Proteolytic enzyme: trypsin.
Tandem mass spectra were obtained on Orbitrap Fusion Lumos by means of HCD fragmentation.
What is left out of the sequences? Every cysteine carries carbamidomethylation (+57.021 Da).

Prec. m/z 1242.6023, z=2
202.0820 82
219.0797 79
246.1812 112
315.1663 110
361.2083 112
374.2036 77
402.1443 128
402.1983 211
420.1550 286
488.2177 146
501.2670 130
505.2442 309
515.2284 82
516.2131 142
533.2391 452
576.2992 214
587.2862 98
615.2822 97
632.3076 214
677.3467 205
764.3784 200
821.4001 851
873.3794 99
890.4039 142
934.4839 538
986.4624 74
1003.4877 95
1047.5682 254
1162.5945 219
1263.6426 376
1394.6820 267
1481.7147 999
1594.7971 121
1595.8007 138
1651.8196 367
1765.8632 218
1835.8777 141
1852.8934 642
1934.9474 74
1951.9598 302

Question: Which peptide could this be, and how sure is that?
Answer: MSSNIVSNGISMTDILGSTSQDVK
How sure: 99%

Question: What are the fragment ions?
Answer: {"202.0820": "int(SN)", "219.0797": "b(2)", "246.1812": "y(2)", "315.1663": "int(SNI)", "361.2083": "y(3)", "402.1443": "b(4)-H2O", "402.1983": "int(SSNI)", "420.1550": "b(4)", "505.2442": "a(5)", "515.2284": "b(5)-H2O", "516.2131": "b(5)-NH3", "533.2391": "b(5)", "576.2992": "y(5)", "615.2822": "b(6)-NH3", "632.3076": "b(6)", "677.3467": "y(6)", "764.3784": "y(7)", "821.4001": "y(8)", "873.3794": "b(9)-NH3", "890.4039": "b(9)", "934.4839": "y(9)", "986.4624": "b(10)-NH3", "1003.4877": "b(10)", "1047.5682": "y(10)", "1162.5945": "y(11)", "1263.6426": "y(12)", "1394.6820": "y(13)", "1481.7147": "y(14)", "1594.7971": "y(15)", "1595.8007": "y(15) iso1", "1651.8196": "y(16)", "1765.8632": "y(17)", "1835.8777": "y(18)-NH3", "1852.8934": "y(18)", "1934.9474": "y(19)-NH3", "1951.9598": "y(19)"}

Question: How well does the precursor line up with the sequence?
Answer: The theoretical value, m/z 1242.6015, yields a relative error of +0.7 ppm.

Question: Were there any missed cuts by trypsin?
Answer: Missed cleavages: none.

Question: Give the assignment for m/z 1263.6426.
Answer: m/z 1263.6426 is assigned as y(12), that is, the last 12 residues (TDILGSTSQDVK), charge 1+.

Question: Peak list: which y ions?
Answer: y2, y3, y5, y6, y7, y8, y9, y10, y11, y12, y13, y14, y15, y16, y17, y18 and y19.